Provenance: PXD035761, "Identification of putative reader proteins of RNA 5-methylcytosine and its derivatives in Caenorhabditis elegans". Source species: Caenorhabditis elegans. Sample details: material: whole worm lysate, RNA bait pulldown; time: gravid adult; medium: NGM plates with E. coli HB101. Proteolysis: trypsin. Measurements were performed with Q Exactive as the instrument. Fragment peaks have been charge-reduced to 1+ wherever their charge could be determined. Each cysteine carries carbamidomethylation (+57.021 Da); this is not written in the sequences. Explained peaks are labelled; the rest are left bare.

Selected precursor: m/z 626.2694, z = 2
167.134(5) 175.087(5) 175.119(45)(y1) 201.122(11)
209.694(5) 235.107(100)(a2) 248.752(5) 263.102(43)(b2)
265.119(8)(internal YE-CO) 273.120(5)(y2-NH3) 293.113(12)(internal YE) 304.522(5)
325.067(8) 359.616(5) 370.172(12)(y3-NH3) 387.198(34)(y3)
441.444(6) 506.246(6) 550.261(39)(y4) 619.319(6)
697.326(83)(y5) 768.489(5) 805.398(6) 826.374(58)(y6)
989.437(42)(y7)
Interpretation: DFYEFYPDR, confident, 99%
Formula: C60H74N12O18 | Monoisotopic mass: 1250.5244 Da | Taxon: Caenorhabditis elegans | Residues whose order the peaks leave open: D1-F2, P7-D8